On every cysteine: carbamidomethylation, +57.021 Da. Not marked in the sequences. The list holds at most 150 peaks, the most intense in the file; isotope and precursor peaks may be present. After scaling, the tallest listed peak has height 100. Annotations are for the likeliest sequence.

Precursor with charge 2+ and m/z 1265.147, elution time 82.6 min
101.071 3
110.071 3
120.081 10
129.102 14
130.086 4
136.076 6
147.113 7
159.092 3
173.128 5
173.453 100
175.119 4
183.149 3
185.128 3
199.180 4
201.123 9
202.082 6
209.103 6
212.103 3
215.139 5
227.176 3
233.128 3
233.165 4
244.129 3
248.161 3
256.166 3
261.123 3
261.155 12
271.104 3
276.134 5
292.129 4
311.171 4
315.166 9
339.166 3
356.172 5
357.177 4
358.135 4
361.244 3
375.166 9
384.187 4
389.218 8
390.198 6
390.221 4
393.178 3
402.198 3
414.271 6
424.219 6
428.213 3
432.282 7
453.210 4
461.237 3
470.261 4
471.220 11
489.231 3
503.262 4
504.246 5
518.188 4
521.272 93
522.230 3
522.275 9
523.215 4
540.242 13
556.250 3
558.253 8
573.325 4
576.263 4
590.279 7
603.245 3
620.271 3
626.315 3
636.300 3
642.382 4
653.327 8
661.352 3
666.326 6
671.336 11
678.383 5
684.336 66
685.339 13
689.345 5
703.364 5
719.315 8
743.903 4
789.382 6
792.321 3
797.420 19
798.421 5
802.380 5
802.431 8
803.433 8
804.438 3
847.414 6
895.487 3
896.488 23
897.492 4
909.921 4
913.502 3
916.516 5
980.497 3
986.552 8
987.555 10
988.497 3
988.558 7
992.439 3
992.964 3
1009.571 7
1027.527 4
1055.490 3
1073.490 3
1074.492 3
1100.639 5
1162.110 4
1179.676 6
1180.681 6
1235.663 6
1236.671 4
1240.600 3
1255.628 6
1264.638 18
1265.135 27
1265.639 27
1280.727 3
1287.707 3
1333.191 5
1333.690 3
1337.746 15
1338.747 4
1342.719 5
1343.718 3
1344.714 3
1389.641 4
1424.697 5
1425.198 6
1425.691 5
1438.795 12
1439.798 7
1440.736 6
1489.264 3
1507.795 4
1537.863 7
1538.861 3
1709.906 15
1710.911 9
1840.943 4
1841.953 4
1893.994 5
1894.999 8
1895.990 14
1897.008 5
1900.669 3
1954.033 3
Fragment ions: 147.113 [y1], 261.155 [y2], 424.219 [y3], 521.272 [y4], 684.336 [y5], 797.420 [y6], 896.488 [y7], 1009.571 [y8], 1179.676 [y10], 1280.727 [y11], 1337.746 [y12], 1438.795 [y13], 1537.863 [y14], 1709.906 [y16], 1840.943 [y17], 1954.033 [y18], 201.123 [b2], 315.166 [b3], 402.198 [b4], 489.231 [b5], 576.263 [b6], 689.345 [b7], 992.439 [b10], 129.102 [y1-18], 130.086 [y1-17], 244.129 [y2-17], 503.262 [y4-18], 504.246 [y4-17], 384.187 [b4-18], 471.220 [b5-18], 558.253 [b6-18], 671.336 [b7-18], 802.380 [b8-18], 1073.490 [b11-18], 1389.641 [b15-18], 173.128 [a2], 461.237 [a5], 661.352 [a7], 199.180 [LI-28 internal], 202.082 [NS internal], 227.176 [LI internal], 233.128 [YP-28 internal], 261.123 [YP internal], 375.166 [PYN internal], 136.076 [Y immonium], 522.275 [y4+i], 685.339 [y5+i], 798.421 [y6+i], 897.492 [y7+i], 1074.492 [b11-18+i], 1180.681 [y10+i], 1338.747 [y12+i], 1439.798 [y13+i], 1538.861 [y14+i], 1710.911 [y16+i], 1841.953 [y17+i]
Possible identities:
1) SINSSSLMGDVTGTGLIVIYPYNK, 99%
Modified residues: none
Formula: C112H181N27O37S
Calculated mass: 2528.2832 Da
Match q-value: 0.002
From protein: Porin (SMUL_3013, A0AA86DZD5)
Protein positions: 351-374
Protein's organism: Sulfurospirillum multivorans
Observed mass: 2528.279 Da
Termini: one end was not made by the enzyme
Order not fixed by the main ion series: S1-I2, G9-D10, G15-L16

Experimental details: Organisms in this study: Sulfurospirillum multivorans and Sulfurospirillum cavolei NBRC 109482. Conditions of this sample: material: cells; extract: crude extract, short SDS gel cleanup. Digestion protease: trypsin. Acquisition: HCD on Orbitrap Fusion.